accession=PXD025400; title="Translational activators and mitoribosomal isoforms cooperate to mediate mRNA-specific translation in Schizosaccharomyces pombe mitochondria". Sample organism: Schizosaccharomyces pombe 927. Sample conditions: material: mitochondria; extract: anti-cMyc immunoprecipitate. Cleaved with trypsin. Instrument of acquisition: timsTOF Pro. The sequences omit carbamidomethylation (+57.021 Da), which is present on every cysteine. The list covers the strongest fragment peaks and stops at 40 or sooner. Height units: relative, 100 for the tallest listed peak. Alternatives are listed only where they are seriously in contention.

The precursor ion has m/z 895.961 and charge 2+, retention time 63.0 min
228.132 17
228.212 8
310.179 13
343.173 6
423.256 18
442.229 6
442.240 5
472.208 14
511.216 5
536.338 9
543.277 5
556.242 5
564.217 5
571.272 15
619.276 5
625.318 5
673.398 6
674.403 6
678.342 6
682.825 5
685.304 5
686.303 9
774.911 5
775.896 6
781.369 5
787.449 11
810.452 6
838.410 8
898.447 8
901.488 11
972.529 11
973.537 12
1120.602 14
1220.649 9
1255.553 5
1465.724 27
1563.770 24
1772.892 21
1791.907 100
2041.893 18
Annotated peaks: 228.132 = b2 | 310.179 = y2 | 423.256 = y3 | 442.229 = b4 | 536.338 = y4 | 543.277 = a5 | 571.272 = b5 | 619.276 = b11-H2O++ | 673.398 = y5 | 787.449 = y6 | 901.488 = y7 | 972.529 = y8 | 973.537 = y8 13C | 1220.649 = y10 | 1255.553 = b11 | 1563.770 = y13
What it could be:
  VQVDETFANNHLIYK | 99%
Calculated mass: 1789.8999 Da | Explained intensity: 37% | Bonds covered: 10 of 14 | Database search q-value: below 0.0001 | Protein match: Uncharacterized membrane protein C16E9.09c (SPBC16E9.09c, O14324) | Protein positions: 68-82 | Precursor neutral mass: 1789.907 Da | Stretches of unproven order: V1-Q2, V3-D4, T6-F7, Y14-K15